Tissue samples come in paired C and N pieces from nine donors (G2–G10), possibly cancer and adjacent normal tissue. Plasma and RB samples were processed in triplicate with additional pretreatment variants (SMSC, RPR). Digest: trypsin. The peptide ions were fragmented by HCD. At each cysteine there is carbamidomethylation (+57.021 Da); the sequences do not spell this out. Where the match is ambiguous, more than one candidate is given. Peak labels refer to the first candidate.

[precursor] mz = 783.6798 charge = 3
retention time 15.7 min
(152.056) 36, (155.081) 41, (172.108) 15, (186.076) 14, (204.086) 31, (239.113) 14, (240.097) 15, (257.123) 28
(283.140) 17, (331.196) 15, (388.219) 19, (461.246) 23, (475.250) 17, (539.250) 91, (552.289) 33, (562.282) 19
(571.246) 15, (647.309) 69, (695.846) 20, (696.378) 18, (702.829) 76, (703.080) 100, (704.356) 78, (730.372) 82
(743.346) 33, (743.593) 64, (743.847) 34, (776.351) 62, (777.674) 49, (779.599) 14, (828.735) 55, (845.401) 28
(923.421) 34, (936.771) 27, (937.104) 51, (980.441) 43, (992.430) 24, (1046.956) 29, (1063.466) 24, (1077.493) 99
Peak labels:
- 331.196: y3
- 388.219: y4
- 475.250: y5
- 562.282: y6
- 730.372: y8
- 845.401: y9
- 992.430: y10
- 1063.466: y11
- 1046.956: y26^2
- 257.123: b2
- 239.113: b2-18
- 240.097: b2-17
- 571.246: b15-17^2
- 777.674: parent-18^3
Top candidate: QQPPHGGGGGGGGGGGAAM[+15.9949]DPASSGPSK
Reliability: 90%
Modified residues: oxidation on M19
Formula: C93H145N33O37S
Error: -1.0 ppm
Matched intensity: 24%
Backbone bonds with an ion: 9 of 27
Measured neutral mass: 2348.018 Da
Residues the ladder does not order: P3-A17, P21-A22, P26-K28